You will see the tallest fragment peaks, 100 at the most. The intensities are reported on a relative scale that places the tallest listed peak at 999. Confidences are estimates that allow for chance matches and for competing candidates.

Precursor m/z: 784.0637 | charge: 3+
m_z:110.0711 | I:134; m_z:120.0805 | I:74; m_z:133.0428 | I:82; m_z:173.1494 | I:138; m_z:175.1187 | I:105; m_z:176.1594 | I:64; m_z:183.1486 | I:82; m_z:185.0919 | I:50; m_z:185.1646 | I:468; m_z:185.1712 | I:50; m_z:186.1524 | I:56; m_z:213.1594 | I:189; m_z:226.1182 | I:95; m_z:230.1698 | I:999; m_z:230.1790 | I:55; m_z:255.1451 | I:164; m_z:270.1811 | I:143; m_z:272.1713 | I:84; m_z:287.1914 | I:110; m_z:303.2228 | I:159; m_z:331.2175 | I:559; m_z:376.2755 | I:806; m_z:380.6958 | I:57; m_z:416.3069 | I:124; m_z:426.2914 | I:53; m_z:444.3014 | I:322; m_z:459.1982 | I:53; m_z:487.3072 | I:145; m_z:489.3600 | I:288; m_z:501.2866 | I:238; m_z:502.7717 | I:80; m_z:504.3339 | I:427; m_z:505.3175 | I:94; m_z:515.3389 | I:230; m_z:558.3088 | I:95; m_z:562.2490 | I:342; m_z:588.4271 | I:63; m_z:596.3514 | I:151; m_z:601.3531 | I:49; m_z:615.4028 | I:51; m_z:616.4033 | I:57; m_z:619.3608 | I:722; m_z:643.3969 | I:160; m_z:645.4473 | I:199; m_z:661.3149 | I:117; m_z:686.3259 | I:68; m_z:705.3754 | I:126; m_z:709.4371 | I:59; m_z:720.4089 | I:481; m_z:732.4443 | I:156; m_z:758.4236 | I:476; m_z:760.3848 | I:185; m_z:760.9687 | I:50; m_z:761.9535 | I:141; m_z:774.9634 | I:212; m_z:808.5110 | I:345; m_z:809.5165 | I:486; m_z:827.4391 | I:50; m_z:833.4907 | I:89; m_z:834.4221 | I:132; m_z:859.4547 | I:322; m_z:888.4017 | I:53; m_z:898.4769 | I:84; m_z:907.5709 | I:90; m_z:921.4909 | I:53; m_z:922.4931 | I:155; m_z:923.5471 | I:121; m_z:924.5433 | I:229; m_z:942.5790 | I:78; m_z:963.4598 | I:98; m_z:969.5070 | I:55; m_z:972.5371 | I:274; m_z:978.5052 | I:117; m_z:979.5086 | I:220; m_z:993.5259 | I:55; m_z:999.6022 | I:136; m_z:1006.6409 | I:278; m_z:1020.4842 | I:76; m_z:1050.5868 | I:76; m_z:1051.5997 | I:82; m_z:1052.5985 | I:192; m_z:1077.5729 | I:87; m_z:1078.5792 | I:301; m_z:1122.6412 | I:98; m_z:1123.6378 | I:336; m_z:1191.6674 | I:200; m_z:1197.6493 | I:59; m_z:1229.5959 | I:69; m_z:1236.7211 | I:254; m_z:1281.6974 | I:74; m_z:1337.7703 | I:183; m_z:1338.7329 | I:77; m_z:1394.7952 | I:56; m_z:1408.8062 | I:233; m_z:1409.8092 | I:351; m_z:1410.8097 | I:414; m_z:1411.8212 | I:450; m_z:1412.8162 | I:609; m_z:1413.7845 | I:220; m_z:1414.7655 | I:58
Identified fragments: 376.2755 y1 | 504.3339 y2 | 619.3608 y3 | 720.4089 y4 | 833.4907 y5 | 993.5259 y6 | 213.1594 b2 | 270.1811 b3 | 827.4391 b8 | 898.4769 b9 | 1229.5959 b12 | 487.3072 y2-NH3 | 601.3531 y3-H2O | 185.1646 a2 | 459.1982 internal-SSFH | 110.0711 Imm-H | 120.0805 Imm-F | 133.0428 Imm-C(cam) | 230.1698 cleaved tag
Best hit: VIGVSSFHAMAEQC(+57.02)ITDQK(+229.16) (very strong)
Modifications: carbamidomethylation on C14 and a TMT 6/10/11-plex tag on K19
Monoisotopic mass: 2349.1660 Da
Precursor mass error: +1.4 ppm
Intensity explained: 27%
Cleavages seen: 11 of 18
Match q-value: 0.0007
Source protein: Quinone oxidoreductase-like protein 2 (Cryzl2, Q3UNZ8)
Residues: 109-127
Protein's organism: Mus musculus
Residues the ladder does not order: V1-I2, V4-H8, M10-E12

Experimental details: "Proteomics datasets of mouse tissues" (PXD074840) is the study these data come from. Sample origin: Mus musculus. Sample conditions: strain: C57BL/6N; sex: male and female mixed in TMT set. The proteins were cleaved with trypsin. The spectra come from Orbitrap Exploris 240, and fragmentation was by HCD.